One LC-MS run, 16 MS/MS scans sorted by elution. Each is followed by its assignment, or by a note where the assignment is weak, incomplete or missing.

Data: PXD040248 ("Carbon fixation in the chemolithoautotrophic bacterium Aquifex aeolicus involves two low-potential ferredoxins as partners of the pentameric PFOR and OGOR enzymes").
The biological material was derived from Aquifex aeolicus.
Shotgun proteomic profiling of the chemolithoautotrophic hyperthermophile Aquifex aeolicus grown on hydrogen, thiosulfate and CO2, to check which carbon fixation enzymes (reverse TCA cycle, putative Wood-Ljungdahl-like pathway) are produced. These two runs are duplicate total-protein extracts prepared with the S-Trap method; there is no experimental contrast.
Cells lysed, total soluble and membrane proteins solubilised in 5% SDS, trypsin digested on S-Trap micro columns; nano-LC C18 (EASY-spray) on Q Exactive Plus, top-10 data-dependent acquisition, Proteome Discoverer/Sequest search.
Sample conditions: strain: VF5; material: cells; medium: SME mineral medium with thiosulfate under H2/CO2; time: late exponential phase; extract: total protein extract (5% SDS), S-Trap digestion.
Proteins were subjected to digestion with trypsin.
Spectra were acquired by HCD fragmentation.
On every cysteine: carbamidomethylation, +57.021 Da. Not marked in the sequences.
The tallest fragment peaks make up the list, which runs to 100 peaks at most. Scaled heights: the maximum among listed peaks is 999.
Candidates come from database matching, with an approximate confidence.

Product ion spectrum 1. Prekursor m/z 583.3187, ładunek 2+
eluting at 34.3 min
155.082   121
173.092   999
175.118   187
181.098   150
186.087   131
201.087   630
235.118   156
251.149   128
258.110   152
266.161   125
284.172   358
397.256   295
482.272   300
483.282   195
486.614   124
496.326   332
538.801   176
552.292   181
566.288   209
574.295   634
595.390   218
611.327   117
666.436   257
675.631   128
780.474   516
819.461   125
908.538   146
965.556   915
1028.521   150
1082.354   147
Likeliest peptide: AEGGANAVVLHK - secure
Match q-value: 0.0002
Protein match: 2-amino-3,7-dideoxy-D-threo-hept-6-ulosonate synthase (aroA', O67506)
Position in protein: 48-59
Organism: Aquifex aeolicus
Peak labels: 173.092 -> a2; 965.556 -> y10; 201.087 -> b2; 780.474 -> y7; 284.172 -> y2; 496.326 -> y4; 397.256 -> y3; 666.436 -> y6; 595.390 -> y5; 483.282 -> y10^2; 538.801 -> y11-H2O^2; 258.110 -> b3; 908.538 -> y9; 186.087 -> internal AN; 251.149 -> internal LH; 266.161 -> y2-H2O

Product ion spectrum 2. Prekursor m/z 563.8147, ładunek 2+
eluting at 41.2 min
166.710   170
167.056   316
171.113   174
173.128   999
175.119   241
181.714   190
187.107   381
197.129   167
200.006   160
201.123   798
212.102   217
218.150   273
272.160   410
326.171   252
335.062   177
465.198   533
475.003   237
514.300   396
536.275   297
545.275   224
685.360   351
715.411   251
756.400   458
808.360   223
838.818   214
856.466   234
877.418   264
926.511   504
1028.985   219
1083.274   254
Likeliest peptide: TVAVAGNPNVGK - probable
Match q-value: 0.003
Protein match: Ferrous iron transport protein B (feoB, O67296)
Position in protein: 5-16
Organism: Aquifex aeolicus
Peak labels: 173.128 -> a2; 201.123 -> b2; 926.511 -> y10; 756.400 -> y8; 272.160 -> b3; 514.300 -> y5; 187.107 -> y2-NH3; 685.360 -> y7; 212.102 -> internal NP; 171.113 -> internal VA

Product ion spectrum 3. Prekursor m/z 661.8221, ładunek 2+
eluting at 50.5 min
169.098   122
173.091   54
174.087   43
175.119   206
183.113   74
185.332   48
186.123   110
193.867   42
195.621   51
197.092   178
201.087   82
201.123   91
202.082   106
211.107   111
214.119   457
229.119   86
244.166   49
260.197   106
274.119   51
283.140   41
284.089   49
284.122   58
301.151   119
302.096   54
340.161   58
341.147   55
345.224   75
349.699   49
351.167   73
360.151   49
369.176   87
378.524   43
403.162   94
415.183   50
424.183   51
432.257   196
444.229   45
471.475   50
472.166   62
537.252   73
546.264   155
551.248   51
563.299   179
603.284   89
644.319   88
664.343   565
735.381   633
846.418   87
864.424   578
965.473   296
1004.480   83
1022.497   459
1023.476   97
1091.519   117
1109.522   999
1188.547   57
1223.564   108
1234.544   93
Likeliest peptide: VNSGTEATMSAVR - secure
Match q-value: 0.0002
Protein match: Glutamate-1-semialdehyde 2,1-aminomutase (hemL, O66998)
Position in protein: 111-123
Organism: Aquifex aeolicus
Peak labels: 1109.522 -> y11; 735.381 -> y7; 864.424 -> y8; 664.343 -> y6; 1022.497 -> y10; 214.119 -> b2; 965.473 -> y9; 175.119 -> y1; 432.257 -> y4; 563.299 -> y5; 197.092 -> b2-NH3; 301.151 -> b3; 1091.519 -> y11-H2O; 186.123 -> a2; 1223.564 -> y12; 202.082 -> internal NS; 603.284 -> y12-H2O^2; 846.418 -> y8-H2O; 1004.480 -> y10-H2O; 201.087 -> internal EA; 345.224 -> y3; 284.122 -> b3-NH3; 340.161 -> b4-H2O; 341.147 -> b4-NH3; 173.091 -> internal AT; 360.151 -> internal NSGT; 174.087 -> internal NS-CO; 283.140 -> b3-H2O

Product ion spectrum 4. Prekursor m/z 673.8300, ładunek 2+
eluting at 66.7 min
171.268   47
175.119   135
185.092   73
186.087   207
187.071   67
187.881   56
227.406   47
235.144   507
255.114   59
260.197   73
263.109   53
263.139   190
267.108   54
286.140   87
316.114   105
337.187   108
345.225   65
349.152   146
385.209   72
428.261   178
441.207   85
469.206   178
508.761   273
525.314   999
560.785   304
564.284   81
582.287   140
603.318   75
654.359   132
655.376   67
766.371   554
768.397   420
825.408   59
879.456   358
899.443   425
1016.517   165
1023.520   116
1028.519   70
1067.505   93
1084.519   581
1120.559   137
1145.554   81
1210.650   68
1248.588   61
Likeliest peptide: VYGQMNEPPGVR - secure
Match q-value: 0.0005
Protein match: ATP synthase subunit beta (atpD, O67828)
Position in protein: 219-230
Organism: Aquifex aeolicus
Peak labels: 525.314 -> y5; 1084.519 -> y10; 235.144 -> a2; 899.443 -> y8; 768.397 -> y7; 186.087 -> internal GQ; 263.139 -> b2; 428.261 -> y4; 349.152 -> internal YGQ; 175.119 -> y1; 654.359 -> y6

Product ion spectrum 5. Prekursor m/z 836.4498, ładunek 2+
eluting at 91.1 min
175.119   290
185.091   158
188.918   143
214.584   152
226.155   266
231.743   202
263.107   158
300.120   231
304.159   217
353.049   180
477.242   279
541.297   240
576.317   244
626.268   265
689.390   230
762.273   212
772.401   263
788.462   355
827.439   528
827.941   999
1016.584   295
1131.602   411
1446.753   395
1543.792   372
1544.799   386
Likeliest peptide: KPSDIDEVVLVGGSTR - secure
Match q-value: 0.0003
Protein match: Chaperone protein DnaK (dnaK, O67118)
Position in protein: 331-346
Organism: Aquifex aeolicus
Peak labels: 827.941 -> parent-NH3^2; 827.439 -> parent-H2O^2; 1131.602 -> y11; 1446.753 -> y14; 1544.799 -> y15 isotope; 1543.792 -> y15; 788.462 -> y8; 1016.584 -> y10; 175.119 -> y1; 477.242 -> y5; 226.155 -> b2; 772.401 -> y15^2; 576.317 -> y6; 541.297 -> b5; 300.120 -> internal PSD; 689.390 -> y7; 185.091 -> internal PS

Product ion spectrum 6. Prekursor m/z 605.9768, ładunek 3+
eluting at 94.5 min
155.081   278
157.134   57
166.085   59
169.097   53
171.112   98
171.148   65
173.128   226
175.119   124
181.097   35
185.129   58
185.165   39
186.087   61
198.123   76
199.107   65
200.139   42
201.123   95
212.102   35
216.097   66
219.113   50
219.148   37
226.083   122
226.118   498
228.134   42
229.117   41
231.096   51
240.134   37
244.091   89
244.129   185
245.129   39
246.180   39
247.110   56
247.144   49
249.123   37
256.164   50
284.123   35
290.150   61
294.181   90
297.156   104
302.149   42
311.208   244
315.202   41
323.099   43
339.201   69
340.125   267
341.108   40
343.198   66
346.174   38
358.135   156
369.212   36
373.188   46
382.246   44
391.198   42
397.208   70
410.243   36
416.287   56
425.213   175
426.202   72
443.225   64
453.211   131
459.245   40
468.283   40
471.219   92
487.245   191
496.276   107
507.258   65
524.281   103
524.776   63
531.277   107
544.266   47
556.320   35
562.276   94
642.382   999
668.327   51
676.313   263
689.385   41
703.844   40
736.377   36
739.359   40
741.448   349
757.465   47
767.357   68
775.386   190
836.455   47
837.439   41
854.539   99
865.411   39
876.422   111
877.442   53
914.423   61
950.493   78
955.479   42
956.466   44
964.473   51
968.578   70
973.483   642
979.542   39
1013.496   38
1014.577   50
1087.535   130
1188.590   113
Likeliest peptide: GPAIAAFTNPTVNSYHR - secure
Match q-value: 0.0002
Protein match: Glutamine synthetase (glnA, O66514)
Position in protein: 305-321
Organism: Aquifex aeolicus
Peak labels: 973.483 -> y8; 226.118 -> b3; 155.081 -> b2; 676.313 -> y5; 311.208 -> a4; 487.245 -> y8^2; 775.386 -> y6; 1087.535 -> y9; 175.119 -> y1; 1188.590 -> y10; 876.422 -> y7; 562.276 -> y4; 198.123 -> a3; 339.201 -> b4; 290.150 -> internal AAF; 668.327 -> y11^2; 256.164 -> internal AIA; 544.266 -> y9^2; 956.466 -> y8-NH3; 382.246 -> a5; 391.198 -> internal AAFT; 955.479 -> y8-H2O; 703.844 -> y12^2; 739.359 -> y13^2; 410.243 -> b5

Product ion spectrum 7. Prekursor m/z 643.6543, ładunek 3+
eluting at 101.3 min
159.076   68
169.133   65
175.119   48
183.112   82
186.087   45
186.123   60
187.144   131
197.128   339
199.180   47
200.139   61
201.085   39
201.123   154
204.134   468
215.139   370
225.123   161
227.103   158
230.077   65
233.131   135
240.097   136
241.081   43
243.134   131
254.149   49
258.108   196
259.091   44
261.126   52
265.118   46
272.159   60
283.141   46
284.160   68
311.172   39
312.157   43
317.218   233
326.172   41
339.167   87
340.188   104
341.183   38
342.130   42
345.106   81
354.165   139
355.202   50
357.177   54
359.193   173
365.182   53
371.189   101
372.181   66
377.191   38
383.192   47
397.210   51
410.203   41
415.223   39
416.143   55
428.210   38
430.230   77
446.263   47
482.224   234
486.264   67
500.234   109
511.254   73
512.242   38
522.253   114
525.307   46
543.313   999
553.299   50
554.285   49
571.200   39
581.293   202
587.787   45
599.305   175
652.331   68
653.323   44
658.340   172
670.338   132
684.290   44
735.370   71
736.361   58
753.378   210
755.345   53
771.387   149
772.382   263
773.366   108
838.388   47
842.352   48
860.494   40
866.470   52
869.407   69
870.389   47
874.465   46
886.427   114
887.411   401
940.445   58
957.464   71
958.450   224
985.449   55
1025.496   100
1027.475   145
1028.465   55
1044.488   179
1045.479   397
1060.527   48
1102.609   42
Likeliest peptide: EIEQVATISAN[Deamidated]NDPEIGK - favoured; alternatively EIEQVATISANN[Deamidated]DPEIGK - outside chance
Localization is not certain.
Protein match: Chaperonin GroEL (groEL, O67943)
Position in protein: 143-160
Organism: Aquifex aeolicus
Peak labels under the best match: 543.313 -> y5; 204.134 -> y2; 887.411 -> y8; 1045.479 -> y10; 215.139 -> a2; 772.382 -> y7; 482.224 -> b4-H2O; 317.218 -> y3; 958.450 -> y9; 753.378 -> b7-H2O; 581.293 -> b5-H2O; 258.108 -> internal EQ; 599.305 -> b5; 658.340 -> y6; 225.123 -> b2-H2O; 227.103 -> internal PE; 201.123 -> internal IS; 771.387 -> b7; 1027.475 -> y10-H2O; 354.165 -> b3-H2O; 240.097 -> internal EQ-H2O; 670.338 -> b6; 243.134 -> b2; 500.234 -> b4; 340.188 -> internal PEI; 371.189 -> internal IEQ; 339.167 -> internal EQV-H2O; 183.112 -> internal IS-H2O; 345.106 -> internal N[Deamidated]ND; 869.407 -> y8-H2O; 159.076 -> internal SA; 652.331 -> b6-H2O; 230.077 -> internal N[Deamidated]N; 186.123 -> y2-H2O; 272.159 -> y5^2; 416.143 -> internal AN[Deamidated]ND; 357.177 -> internal EQV; 397.210 -> internal PEIG; 870.389 -> y8-NH3; 446.263 -> y4; 525.307 -> y5-H2O; 342.130 -> internal DPE; 428.210 -> internal EQVA

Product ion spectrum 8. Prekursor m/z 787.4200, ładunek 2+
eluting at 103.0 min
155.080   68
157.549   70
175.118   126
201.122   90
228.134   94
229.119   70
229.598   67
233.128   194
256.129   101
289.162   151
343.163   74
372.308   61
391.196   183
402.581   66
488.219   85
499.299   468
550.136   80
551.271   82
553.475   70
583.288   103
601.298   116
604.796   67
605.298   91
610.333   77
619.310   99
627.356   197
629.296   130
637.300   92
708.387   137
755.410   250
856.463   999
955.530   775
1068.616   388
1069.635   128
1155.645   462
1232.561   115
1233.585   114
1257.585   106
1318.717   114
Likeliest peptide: TGPYSLVTQQPLGGR - secure
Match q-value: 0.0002
Protein match: DNA-directed RNA polymerase subunit beta (rpoB, O67762)
Position in protein: 1358-1372
Organism: Aquifex aeolicus
Peak labels: 856.463 -> y8; 955.530 -> y9; 499.299 -> y5; 1155.645 -> y11; 1068.616 -> y10; 755.410 -> y7; 627.356 -> y6; 289.162 -> y3; 708.387 -> y13^2; 175.118 -> y1; 601.298 -> b6-H2O; 1318.717 -> y12; 256.129 -> b3; 619.310 -> b6; 228.134 -> a3; 201.122 -> internal SL; 488.219 -> b5-H2O; 610.333 -> y6-NH3; 155.080 -> internal GP

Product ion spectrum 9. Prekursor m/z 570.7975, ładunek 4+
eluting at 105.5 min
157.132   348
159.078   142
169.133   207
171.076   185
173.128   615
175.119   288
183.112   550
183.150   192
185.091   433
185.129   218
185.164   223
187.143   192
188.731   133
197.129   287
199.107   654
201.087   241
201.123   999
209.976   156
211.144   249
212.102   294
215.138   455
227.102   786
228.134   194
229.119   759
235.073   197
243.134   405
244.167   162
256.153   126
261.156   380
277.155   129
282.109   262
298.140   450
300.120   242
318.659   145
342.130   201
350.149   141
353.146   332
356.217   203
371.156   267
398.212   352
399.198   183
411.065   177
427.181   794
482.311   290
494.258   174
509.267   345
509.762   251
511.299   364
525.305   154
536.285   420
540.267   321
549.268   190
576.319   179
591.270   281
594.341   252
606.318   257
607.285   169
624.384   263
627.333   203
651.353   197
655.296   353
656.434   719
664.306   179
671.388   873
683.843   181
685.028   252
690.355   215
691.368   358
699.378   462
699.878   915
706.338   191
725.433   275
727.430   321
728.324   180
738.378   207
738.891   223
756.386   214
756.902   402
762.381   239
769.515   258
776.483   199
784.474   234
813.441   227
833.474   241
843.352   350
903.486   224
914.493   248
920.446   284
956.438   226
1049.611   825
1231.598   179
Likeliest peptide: IDPEAEINPN[Deamidated]HPNLTILHNK - probable; alternatively IDPEAEIN[Deamidated]PNHPNLTILHNK - outside chance
Localization is not certain.
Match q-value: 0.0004
Protein match: 2-oxoglutarate:ferredoxin oxidoreductase (aq_1166, O67228)
Position in protein: 111-130
Organism: Aquifex aeolicus
Peak labels under the best match: 201.123 -> a2; 699.878 -> y12^2; 1049.611 -> y9; 427.181 -> internal PEAE; 229.119 -> b2; 298.140 -> internal PEA; 756.902 -> y13^2; 261.156 -> y2; 511.299 -> y4; 691.368 -> y12-NH3^2; 655.296 -> b6; 398.212 -> y3; 540.267 -> internal PEAEI; 725.433 -> y6; 624.384 -> y5; 813.441 -> y14^2; 342.130 -> internal DPE; 651.353 -> y11^2; 525.305 -> y9^2; 350.149 -> internal PN[Deamidated]H; 256.153 -> y4^2

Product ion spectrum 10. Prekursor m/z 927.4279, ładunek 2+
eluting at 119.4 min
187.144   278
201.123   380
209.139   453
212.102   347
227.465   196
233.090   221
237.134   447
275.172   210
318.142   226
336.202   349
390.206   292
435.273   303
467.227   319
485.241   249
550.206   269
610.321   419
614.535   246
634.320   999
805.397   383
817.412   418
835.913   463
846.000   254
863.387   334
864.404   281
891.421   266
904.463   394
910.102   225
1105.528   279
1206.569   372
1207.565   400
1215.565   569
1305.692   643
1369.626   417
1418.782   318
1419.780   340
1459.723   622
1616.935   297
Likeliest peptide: EVANAYTELNDPFDQK - probable
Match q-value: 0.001
Protein match: Lysine--tRNA ligase (lysS, O67258)
Position in protein: 508-523
Organism: Aquifex aeolicus
Peak labels: 634.320 -> y5; 1369.626 -> y11; 1207.565 -> y10 isotope; 201.123 -> a2; 1206.569 -> y10; 863.387 -> y7; 467.227 -> b5-H2O; 1105.528 -> b10; 485.241 -> b5; 275.172 -> y2

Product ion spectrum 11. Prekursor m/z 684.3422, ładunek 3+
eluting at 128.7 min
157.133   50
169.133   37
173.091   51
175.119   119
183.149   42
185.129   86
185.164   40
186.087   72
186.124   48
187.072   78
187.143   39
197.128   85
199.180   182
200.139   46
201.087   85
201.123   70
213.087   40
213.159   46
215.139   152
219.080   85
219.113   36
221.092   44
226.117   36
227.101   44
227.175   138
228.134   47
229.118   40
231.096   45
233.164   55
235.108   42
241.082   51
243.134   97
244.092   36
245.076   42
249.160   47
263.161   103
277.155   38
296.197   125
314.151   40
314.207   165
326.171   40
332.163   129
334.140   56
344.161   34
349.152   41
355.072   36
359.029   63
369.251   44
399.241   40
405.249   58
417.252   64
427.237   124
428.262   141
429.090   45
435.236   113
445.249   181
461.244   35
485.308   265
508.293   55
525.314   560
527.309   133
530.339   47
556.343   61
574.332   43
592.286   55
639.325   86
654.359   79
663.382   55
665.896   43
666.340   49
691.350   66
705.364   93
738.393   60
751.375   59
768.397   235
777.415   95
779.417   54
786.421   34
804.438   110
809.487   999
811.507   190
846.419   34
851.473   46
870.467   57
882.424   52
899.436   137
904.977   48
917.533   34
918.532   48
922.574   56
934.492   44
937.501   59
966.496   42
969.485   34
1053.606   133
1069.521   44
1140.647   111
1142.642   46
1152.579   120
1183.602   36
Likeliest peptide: LPYTVMVYGQMNEPPGVR - secure
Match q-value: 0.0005
Protein match: ATP synthase subunit beta (atpD, O67828)
Position in protein: 213-230
Organism: Aquifex aeolicus
Peak labels: 525.314 -> y5; 768.397 -> y7; 428.262 -> y4; 899.436 -> y8; 332.163 -> internal TVM; 1152.579 -> b10; 175.119 -> y1; 804.438 -> b7; 263.161 -> y5^2; 705.364 -> b6; 654.359 -> y6; 691.350 -> internal PYTVMV; 751.375 -> y7-NH3; 508.293 -> y5-NH3; 882.424 -> y8-NH3; 574.332 -> b5; 183.149 -> a2; 349.152 -> internal YGQ; 314.151 -> internal TVM-H2O; 786.421 -> b7-H2O

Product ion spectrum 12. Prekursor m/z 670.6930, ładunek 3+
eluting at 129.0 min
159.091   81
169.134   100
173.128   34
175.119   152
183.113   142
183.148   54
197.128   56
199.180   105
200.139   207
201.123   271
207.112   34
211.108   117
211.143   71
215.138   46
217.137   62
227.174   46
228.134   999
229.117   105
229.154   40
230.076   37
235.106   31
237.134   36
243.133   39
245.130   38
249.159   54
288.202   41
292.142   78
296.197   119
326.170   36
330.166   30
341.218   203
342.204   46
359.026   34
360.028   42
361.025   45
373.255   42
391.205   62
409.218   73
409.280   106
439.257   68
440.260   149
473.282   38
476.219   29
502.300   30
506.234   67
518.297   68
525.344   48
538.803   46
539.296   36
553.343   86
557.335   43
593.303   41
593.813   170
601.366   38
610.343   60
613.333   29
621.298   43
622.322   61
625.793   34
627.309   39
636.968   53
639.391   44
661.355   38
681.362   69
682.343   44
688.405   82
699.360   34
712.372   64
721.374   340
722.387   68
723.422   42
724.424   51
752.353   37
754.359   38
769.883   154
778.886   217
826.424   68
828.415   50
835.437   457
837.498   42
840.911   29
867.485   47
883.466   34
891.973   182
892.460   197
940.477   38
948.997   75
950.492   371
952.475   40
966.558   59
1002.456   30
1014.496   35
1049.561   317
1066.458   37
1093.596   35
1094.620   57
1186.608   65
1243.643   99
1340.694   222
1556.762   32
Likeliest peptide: INIIDTPGHVDFSVEVVR - secure
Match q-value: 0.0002
Protein match: Elongation factor G (fusA, O66428)
Position in protein: 81-98
Organism: Aquifex aeolicus
Peak labels: 228.134 -> b2; 835.437 -> y15^2; 950.492 -> y8; 721.374 -> y13^2; 1049.561 -> y9; 201.123 -> internal ID-CO; 1340.694 -> y12; 778.886 -> y14^2; 200.139 -> a2; 341.218 -> b3; 891.973 -> y16^2; 593.813 -> y10^2; 769.883 -> y14-H2O^2; 175.119 -> y1; 211.108 -> b2-NH3; 229.117 -> internal ID; 199.180 -> internal II-CO; 1243.643 -> y11; 292.142 -> internal PGH; 948.997 -> y17^2; 826.424 -> y15-H2O^2; 506.234 -> internal PGHVD; 712.372 -> y13-H2O^2; 622.322 -> y11^2; 227.174 -> internal II; 342.204 -> internal IID; 373.255 -> y3; 601.366 -> y5; 940.477 -> y17-NH3^2; 237.134 -> internal HV; 207.112 -> internal FS-CO; 883.466 -> y16-NH3^2; 1556.762 -> y14; 235.106 -> internal FS; 502.300 -> y4; 330.166 -> internal IDT

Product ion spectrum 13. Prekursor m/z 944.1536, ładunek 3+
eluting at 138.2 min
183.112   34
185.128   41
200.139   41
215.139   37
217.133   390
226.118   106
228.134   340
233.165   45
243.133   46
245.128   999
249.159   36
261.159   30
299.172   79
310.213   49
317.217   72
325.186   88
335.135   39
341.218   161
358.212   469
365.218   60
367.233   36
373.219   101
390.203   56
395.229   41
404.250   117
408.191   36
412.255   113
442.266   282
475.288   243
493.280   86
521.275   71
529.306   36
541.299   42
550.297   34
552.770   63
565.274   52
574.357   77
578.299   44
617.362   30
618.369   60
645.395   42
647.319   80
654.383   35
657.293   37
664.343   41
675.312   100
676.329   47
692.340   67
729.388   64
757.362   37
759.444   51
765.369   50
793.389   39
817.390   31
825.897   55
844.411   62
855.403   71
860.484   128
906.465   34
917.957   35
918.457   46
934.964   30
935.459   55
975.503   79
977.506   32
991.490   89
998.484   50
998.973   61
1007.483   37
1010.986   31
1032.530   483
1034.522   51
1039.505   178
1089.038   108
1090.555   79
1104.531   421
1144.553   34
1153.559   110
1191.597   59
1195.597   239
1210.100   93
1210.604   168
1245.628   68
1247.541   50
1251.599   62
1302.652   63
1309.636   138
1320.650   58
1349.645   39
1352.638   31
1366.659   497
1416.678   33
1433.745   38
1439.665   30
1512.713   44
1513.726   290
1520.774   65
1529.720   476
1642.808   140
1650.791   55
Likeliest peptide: INLALEVGADAIHPGYGFLAENAEFAK - probable
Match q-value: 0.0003
Protein match: Pyruvate carboxylase n-terminal domain (pycB, O67483)
Position in protein: 66-92
Organism: Aquifex aeolicus
Peak labels: 228.134 -> b2; 1513.726 -> y14; 1039.505 -> y20^2; 1210.604 -> y23^2 isotope; 341.218 -> b3; 412.255 -> b4; 1153.559 -> y22^2; 1089.038 -> y21^2; 1210.100 -> y23^2; 1245.628 -> y24^2; 365.218 -> y3; 1650.791 -> y15; 825.897 -> y15^2; 918.457 -> y17^2 isotope; 200.139 -> a2; 395.229 -> b4-NH3; 757.362 -> y14^2; 654.383 -> b6; 917.957 -> y17^2; 1144.553 -> y22-H2O^2; 183.112 -> y3^2; 1416.678 -> y13; 817.390 -> y15-NH3^2; 1010.986 -> y19^2

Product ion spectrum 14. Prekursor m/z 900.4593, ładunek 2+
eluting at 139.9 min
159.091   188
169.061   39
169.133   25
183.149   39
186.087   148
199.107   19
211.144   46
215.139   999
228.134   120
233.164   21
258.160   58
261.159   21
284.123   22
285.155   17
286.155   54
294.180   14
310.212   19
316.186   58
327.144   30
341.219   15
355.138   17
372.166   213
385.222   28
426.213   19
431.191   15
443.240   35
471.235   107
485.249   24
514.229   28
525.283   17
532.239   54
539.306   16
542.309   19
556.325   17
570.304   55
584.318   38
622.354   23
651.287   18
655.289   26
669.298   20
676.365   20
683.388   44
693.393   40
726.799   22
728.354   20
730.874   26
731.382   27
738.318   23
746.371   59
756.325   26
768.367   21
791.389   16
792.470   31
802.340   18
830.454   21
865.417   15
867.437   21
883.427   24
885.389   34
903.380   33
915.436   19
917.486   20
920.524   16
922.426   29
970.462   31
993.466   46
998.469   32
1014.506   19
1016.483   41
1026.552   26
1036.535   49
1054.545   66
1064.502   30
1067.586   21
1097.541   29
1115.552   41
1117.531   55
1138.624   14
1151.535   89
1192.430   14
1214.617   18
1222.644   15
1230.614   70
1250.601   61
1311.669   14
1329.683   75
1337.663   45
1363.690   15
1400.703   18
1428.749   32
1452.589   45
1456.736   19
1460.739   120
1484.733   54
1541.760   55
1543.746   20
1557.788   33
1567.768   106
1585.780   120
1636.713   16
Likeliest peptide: GQWVVLFSHPADFTPV - secure
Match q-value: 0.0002
Protein match: Peroxiredoxin (aq_858, O67024)
Position in protein: 33-48
Organism: Aquifex aeolicus
Peak labels: 215.139 -> y2; 372.166 -> b3; 159.091 -> imm W; 186.087 -> b2; 1585.780 -> b14; 471.235 -> b4; 1567.768 -> b14-H2O; 1329.683 -> y12; 1230.614 -> y11; 1054.545 -> b9; 746.371 -> y7; 316.186 -> y3; 258.160 -> internal WV-CO; 1117.531 -> y10; 570.304 -> b5; 1484.733 -> b13; 286.155 -> internal WV; 532.239 -> internal PADFT; 1036.535 -> b9-H2O; 1337.663 -> b12; 683.388 -> b6; 169.061 -> b2-NH3; 443.240 -> a4; 1557.788 -> a14; 1428.749 -> y13; 970.462 -> y9; 385.222 -> internal WVV; 1026.552 -> a9; 883.427 -> y8; 485.249 -> internal LFSH; 284.123 -> internal PAD; 261.159 -> internal LF; 830.454 -> b7; 233.164 -> internal LF-CO; 917.486 -> b8; 728.354 -> y7-H2O; 199.107 -> internal TP; 542.309 -> a5; 1456.736 -> a13; 355.138 -> b3-NH3; 431.191 -> internal PADF; 865.417 -> y8-H2O; 1222.644 -> b11; 1311.669 -> y12-H2O

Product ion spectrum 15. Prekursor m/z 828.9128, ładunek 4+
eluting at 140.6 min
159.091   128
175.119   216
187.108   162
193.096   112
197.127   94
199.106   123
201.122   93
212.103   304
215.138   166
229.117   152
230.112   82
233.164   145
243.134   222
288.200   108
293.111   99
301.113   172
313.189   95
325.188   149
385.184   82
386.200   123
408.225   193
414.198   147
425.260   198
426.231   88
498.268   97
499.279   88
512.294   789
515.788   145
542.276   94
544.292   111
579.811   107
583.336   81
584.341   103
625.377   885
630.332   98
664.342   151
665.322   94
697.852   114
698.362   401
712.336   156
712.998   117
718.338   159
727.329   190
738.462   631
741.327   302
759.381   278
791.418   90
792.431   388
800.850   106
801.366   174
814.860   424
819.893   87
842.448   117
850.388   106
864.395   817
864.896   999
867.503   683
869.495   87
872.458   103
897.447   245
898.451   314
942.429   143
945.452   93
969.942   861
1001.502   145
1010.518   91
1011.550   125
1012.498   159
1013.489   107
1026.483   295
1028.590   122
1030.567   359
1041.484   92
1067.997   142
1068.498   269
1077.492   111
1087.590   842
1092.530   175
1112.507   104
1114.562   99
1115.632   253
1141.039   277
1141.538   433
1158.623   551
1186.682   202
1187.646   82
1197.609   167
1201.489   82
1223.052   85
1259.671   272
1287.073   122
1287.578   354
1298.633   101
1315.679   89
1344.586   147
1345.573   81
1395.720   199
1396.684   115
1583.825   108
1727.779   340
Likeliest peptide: GGADILHYDVMDGHFVPNITAGYEILSHIR with an M+2 precursor - secure
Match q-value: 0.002
Protein match: Ribulose-phosphate 3-epimerase (rpe, O67098)
Position in protein: 26-55
Organism: Aquifex aeolicus
Peak labels: 864.896 -> b16^2 isotope; 625.377 -> y5; 969.942 -> b18^2; 1087.590 -> y9; 864.395 -> b16^2; 512.294 -> y4; 867.503 -> y7; 738.462 -> y6; 1158.623 -> y10; 1141.538 -> b22^2 isotope; 814.860 -> b15^2; 792.431 -> y14^2; 1030.567 -> y8; 1287.578 -> b12; 1727.779 -> b16; 212.103 -> internal PN; 741.327 -> b14^2; 1026.483 -> b19^2; 1141.039 -> b22^2; 1259.671 -> y11; 1068.498 -> b20-NH3^2; 243.134 -> internal EI; 175.119 -> y1; 425.260 -> y3; 301.113 -> b4; 215.138 -> internal IT; 718.338 -> b20^3; 229.117 -> internal DI; 664.342 -> b7; 325.188 -> internal PNI; 414.198 -> b5; 1344.586 -> b13; 515.788 -> y8^2; 942.429 -> b9; 1067.997 -> b20-H2O^2; 386.200 -> a5; 1287.073 -> b24^2; 544.292 -> y9^2; 288.200 -> y2; 579.811 -> y10^2; 293.111 -> internal YE; 630.332 -> y11^2; 313.189 -> y5^2; 197.127 -> internal VP; 201.122 -> internal LS; 1041.484 -> b10; 426.231 -> internal PNIT; 230.112 -> internal TAG

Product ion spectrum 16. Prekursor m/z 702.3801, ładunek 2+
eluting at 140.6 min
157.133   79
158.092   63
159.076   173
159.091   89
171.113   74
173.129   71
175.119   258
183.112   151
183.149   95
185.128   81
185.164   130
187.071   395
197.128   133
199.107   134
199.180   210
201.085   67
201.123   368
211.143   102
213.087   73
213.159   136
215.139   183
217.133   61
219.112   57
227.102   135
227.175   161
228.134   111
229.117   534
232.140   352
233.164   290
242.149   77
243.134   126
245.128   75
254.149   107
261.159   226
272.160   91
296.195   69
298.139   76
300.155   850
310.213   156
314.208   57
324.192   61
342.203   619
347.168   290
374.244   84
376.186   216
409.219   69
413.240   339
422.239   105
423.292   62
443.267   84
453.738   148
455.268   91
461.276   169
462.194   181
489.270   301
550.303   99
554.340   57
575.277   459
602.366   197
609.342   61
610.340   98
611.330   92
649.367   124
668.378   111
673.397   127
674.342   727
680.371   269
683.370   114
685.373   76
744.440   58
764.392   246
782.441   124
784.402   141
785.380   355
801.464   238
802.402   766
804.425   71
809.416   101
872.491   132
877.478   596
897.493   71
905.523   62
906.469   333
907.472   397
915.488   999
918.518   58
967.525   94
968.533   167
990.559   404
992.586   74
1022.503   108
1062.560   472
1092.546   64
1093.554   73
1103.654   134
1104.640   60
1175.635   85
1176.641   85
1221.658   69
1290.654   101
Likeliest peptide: LDLFLQVLDDGR - secure
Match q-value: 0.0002
Protein match: Chaperone protein ClpB (clpB, O67588)
Position in protein: 808-819
Organism: Aquifex aeolicus
Peak labels: 915.488 -> y8; 802.402 -> y7; 674.342 -> y6; 342.203 -> b3; 229.117 -> b2; 1062.560 -> y9; 575.277 -> y5; 201.123 -> a2; 785.380 -> y7-NH3; 232.140 -> y2; 489.270 -> b4; 347.168 -> y3; 175.119 -> y1; 376.186 -> internal DLF; 462.194 -> y4; 461.276 -> a4; 784.402 -> y7-H2O; 1290.654 -> y11; 1175.635 -> y10; 1176.641 -> y10 isotope; 374.244 -> internal LFL; 897.493 -> y8-H2O; 158.092 -> y1-NH3; 324.192 -> b3-H2O; 314.208 -> a3